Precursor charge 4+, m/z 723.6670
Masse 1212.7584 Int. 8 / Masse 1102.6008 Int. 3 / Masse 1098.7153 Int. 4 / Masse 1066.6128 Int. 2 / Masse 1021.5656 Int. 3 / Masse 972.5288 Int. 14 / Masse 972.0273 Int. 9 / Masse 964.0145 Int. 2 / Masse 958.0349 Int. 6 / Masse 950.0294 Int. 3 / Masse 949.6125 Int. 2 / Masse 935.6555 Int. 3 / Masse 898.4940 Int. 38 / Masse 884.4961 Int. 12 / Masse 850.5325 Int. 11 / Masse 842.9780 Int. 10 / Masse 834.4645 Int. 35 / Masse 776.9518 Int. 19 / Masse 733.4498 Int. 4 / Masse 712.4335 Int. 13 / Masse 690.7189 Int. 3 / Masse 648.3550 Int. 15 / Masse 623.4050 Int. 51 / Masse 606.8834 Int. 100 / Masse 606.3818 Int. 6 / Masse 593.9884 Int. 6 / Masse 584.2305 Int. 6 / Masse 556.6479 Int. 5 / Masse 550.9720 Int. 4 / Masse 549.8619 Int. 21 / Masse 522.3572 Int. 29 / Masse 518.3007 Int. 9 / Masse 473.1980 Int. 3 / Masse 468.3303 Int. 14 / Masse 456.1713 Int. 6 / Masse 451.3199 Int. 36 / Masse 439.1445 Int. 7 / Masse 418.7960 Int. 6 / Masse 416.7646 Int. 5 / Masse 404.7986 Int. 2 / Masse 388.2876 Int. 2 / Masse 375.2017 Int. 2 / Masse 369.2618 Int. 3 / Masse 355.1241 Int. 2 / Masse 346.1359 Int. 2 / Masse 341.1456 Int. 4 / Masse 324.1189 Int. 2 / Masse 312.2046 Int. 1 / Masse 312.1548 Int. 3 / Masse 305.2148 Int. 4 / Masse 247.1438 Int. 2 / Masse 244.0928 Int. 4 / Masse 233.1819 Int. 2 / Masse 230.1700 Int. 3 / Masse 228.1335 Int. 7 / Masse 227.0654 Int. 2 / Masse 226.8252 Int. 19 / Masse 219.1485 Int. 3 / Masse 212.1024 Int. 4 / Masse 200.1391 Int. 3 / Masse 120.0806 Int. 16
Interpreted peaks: b5^2 606.8834, y3 623.4050, b10^2 898.4940, y1 451.3199, b9^2 834.4645, y2 522.3572, b4^2 549.8619, b8^2 776.9518, immonium F 120.0806, b11^2 M+1 972.5288, b3^2 468.3303, b7^2 712.4335, y5 850.5325, b11^2 972.0273, b5 1212.7584, int. VQ 228.1335, int. PNED 456.1713, y3-NH3 606.3818, b2^2 418.7960, int. PNEDQ 584.2305, y5-H2O^2 416.7646, whole tag 305.2148, int. NE 244.0928, b4 1098.7153, int. PNE 341.1456, int. NP 212.1024, int. FV-CO 219.1485, b1^2 369.2618, b12^2 1021.5656, b3 935.6555, int. VQ-CO 200.1391, int. FV 247.1438, int. QFV 375.2017, y3^2 312.2046
Candidate: [TMTpro]-K[TMTpro]VVYNPNEDQFVQVTAK[TMTpro] (confident)
Elemental formula: C113[13C]21H214N26[15N]6O37 | Monoisotopic mass: 2890.6374 Da | Mass error: +0.5 ppm | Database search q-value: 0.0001 | Order taken from the database: P6-N7, Q13-V14

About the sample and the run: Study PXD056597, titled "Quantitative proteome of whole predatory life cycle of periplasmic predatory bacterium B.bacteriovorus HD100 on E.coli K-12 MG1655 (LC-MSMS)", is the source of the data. Sample origin: Bdellovibrio bacteriovorus HD100. Experimental condition: strain: HD100 and K-12 MG1655; material: cell pellet; genotype: wild type; medium: Ca/HEPES buffer. enzyme=trypsin. The peptides were measured on Orbitrap Fusion Lumos.